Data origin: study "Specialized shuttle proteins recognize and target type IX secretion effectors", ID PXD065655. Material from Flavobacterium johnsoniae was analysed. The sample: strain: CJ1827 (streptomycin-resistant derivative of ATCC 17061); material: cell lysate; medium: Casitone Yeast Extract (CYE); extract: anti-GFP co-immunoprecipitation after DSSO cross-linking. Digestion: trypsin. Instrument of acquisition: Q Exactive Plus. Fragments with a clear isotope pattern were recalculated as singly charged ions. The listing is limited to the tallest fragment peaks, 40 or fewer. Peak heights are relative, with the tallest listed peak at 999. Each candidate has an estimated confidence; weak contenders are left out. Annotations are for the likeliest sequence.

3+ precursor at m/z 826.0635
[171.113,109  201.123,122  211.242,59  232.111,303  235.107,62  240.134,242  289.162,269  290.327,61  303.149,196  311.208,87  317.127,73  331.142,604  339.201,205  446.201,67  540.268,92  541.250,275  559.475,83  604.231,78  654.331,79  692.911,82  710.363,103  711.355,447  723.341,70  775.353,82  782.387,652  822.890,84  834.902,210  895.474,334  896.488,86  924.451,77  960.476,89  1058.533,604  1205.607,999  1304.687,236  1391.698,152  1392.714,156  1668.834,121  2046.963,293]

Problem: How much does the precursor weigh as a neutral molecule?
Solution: 2475.169 Da, the result of (m/z minus 1.00728) times 3.

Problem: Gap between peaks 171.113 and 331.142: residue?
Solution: The distance between the peaks is 160.029, which fits the residue mass of cysteine (C) with carbamidomethylation, 160.031.

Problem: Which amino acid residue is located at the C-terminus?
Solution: Arginine (R).

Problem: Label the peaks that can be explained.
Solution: 289.162 y(2) +NR; 541.250 y(4) +HN(deam); 654.331 y(5) +I; 711.355 y(6) +G; 782.387 y(7) +A; 895.474 y(8) +L; 1058.533 y(9) +Y; 1205.607 y(10) +F; 1304.687 y(11) +V; 1391.698 y(12) +S; 1668.834 y(15) +GGY; 834.902 y(15)++; 2046.963 y(19); 171.113 b(2) +LG; 331.142 b(3) +C(cam); 540.268 b(6)-H2O; 303.149 a(3); 317.127 GC(cam)V internal

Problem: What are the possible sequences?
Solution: LGC(cam)VGASYGGYSVFYLAGIHN(deam)NR
Confidence: probable

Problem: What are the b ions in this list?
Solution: b2 and b3.